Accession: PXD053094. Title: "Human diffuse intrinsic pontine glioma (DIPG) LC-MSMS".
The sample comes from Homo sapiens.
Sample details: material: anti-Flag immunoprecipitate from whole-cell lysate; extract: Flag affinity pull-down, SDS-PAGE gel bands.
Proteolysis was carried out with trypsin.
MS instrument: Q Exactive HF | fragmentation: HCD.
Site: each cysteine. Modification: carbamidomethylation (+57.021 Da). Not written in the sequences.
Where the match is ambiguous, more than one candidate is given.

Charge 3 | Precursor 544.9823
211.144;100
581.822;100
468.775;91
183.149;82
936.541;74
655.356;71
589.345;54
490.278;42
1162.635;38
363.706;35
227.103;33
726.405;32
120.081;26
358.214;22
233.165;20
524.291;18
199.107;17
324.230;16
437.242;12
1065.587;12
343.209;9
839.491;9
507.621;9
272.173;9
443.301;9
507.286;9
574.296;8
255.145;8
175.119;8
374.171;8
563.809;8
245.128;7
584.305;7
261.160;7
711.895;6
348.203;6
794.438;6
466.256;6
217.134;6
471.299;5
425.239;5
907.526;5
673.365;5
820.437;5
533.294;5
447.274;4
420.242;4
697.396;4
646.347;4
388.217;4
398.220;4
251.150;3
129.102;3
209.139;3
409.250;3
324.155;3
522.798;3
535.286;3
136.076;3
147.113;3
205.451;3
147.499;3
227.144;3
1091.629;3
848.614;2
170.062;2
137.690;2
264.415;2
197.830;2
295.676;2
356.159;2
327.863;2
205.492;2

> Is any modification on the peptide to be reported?
No, none.

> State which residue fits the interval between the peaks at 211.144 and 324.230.
Spacing 113.086 -> leucine or isoleucine (L/I), residue mass 113.084.

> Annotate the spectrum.
120.081 [imm. F] | 175.119 [y1] | 183.149 [a2] | 199.107 [int(PE-CO)] | 211.144 [b2] | 217.134 [int(FP-CO)] | 227.103 [int(PE)] | 233.165 [int(LF-CO)] | 245.128 [int(FP)] | 251.150 [int(LH)] | 255.145 [y2-NH3] | 261.160 [int(LF)] | 272.173 [y2] | 324.155 [int(PEP)] | 324.230 [b3] | 343.209 [y3] | 348.203 [int(PLH)] | 356.159 [int(FPE-H2O)] | 358.214 [int(PLF)] | 363.706 [y6^2+] | 374.171 [int(FPE)] | 437.242 [y11^3+] | 443.301 [a4] | 447.274 [int(PLHV)] | 468.775 [y8^2+] | 471.299 [b4] | 490.278 [y4] | 507.286 [y13^3+] | 507.621 [y13^3+ iso1] | 522.798 [b9^2+] | 524.291 [y9-H2O^2+] | 533.294 [y9^2+] | 574.296 [int(PEPLH)] | 581.822 [y10^2+] | 584.305 [int(PLFPE)] | 589.345 [y5] | 646.347 [y11-H2O^2+] | 655.356 [y11^2+] | 673.365 [int(PEPLHV)] | 697.396 [b6] | 711.895 [y12^2+] | 726.405 [y6] | 794.438 [b7] | 839.491 [y7] | 907.526 [b8] | 936.541 [y8] | 1065.587 [y9] | 1162.635 [y10]

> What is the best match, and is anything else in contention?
{"LPLFPEPLHVFAPR": "99%"}